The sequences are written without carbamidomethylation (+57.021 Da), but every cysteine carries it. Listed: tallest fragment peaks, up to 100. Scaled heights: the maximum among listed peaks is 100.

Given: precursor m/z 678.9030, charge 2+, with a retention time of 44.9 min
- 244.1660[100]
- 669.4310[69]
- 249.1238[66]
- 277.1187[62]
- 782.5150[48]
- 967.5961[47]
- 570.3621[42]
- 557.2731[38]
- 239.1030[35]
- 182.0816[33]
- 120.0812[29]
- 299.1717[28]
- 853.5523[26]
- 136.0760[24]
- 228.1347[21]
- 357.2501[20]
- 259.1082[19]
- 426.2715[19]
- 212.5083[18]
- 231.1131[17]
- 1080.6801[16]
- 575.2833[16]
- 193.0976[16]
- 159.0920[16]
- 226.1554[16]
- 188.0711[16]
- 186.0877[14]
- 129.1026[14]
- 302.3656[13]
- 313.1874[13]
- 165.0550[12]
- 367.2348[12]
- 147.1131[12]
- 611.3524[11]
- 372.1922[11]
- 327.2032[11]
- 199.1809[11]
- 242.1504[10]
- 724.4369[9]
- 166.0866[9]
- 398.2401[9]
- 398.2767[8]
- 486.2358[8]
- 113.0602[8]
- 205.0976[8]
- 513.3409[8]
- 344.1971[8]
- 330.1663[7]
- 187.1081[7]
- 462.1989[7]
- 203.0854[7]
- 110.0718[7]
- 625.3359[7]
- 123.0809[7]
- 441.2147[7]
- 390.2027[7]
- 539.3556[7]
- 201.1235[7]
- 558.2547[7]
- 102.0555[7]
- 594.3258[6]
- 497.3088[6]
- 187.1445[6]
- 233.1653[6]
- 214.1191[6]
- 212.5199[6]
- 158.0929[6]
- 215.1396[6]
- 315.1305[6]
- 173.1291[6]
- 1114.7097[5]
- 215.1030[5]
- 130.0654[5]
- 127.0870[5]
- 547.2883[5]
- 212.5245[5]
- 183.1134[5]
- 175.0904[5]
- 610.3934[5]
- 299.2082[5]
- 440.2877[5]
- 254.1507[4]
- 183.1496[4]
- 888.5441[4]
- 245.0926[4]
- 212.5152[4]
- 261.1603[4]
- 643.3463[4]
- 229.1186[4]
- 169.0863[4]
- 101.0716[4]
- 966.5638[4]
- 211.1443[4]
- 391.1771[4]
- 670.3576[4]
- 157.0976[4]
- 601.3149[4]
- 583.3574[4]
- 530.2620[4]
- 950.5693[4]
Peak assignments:
mz,ion
147.1131,y1 +K
244.1660,y2 +P
357.2501,y3 +I
513.3409,y5 +GV
570.3621,y6 +G
669.4310,y7 +V
782.5150,y8 +I
853.5523,y9 +A
967.5961,y10 +N
1080.6801,y11 +I
277.1187,b2 +EF
390.2027,b3 +I
575.2833,b5 +NA
129.1026,y1-H2O
226.1554,y2-H2O
950.5693,y10-NH3
259.1082,b2-H2O
372.1922,b3-H2O
486.2358,b4-H2O
557.2731,b5-H2O
558.2547,b5-NH3
670.3576,b6-H2O
102.0555,a1
249.1238,a2
547.2883,a5
157.0976,VG internal
158.0929,NA-CO internal
183.1496,IP-CO internal
186.0877,NA internal
211.1443,IP internal
214.1191,VGG internal
228.1347,IN internal
233.1653,FI-CO internal
261.1603,FI internal
299.1717,INA internal
313.1874,VGGV internal
327.2032,IVGG internal
367.2348,GVIP internal
398.2401,NAIV internal
120.0812,F immonium
Possible peptides:
* EFINAIVGGVIPK - 0.99
Chemical formula: C64H105N15O17
Calculated monoisotopic mass: 1355.7813 Da
Mass error: +7.5 ppm
Intensity explained: 62%
Cleavages seen: 10 of 12
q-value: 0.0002
Protein: Elongation factor G (fusA, Q5ZYP6)
Species: Legionella pneumophila
Measured neutral mass: 1355.791 Da

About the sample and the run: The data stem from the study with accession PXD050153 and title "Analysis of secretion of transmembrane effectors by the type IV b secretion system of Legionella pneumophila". The biological material was derived from Legionella pneumophila. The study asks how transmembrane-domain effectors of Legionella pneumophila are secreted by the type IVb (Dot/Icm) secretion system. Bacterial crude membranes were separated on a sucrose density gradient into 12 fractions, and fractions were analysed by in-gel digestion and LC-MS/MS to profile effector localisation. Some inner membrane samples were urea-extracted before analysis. Peptides were generated by digestion with trypsin. The spectra come from Q Exactive, and fragmentation was by HCD.